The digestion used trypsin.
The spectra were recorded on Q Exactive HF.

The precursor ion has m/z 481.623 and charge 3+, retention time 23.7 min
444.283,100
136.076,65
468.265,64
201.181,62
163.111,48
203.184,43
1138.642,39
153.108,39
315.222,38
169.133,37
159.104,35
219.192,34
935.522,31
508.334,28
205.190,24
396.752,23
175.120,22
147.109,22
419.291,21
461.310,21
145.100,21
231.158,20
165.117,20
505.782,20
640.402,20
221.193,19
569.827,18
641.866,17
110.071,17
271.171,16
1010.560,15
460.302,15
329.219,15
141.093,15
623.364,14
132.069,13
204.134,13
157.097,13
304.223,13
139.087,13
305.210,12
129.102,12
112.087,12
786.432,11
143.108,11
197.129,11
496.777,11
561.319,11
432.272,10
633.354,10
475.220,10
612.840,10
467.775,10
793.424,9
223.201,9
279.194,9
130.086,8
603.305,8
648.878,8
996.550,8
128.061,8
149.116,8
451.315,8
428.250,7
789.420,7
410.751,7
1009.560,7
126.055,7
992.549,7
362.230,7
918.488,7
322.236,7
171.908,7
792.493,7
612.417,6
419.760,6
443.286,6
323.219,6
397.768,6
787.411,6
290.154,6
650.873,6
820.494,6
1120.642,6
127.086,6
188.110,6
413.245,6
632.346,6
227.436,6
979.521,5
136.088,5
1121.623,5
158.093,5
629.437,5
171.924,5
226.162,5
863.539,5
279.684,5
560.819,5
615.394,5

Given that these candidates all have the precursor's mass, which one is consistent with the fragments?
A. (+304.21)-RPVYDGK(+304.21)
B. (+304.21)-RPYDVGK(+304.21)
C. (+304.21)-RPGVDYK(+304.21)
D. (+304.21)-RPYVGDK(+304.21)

Candidate A. The b and y ion matches total 15 for A, 10 for B, 8 for C and 10 for D.

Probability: 0.99
Fragment annotation: 112.087 is R-NH3 immonium, 136.076 is Y immonium, 226.162 is y(1)++, 231.158 is b(1)++, 271.171 is b(2)-NH3++, 279.684 is b(2)++, 305.210 is tag ion, 329.219 is b(3)++, 410.751 is b(4)++, 451.315 is y(1), 461.310 is b(1), 468.265 is b(5)++, 475.220 is int PVYD, 496.777 is b(6)++, 508.334 is y(2), 623.364 is y(3), 629.437 is a(3), 640.402 is b(3)-NH3, 786.432 is y(4), 820.494 is b(4), 918.488 is b(5)-NH3, 935.522 is b(5), 992.549 is b(6)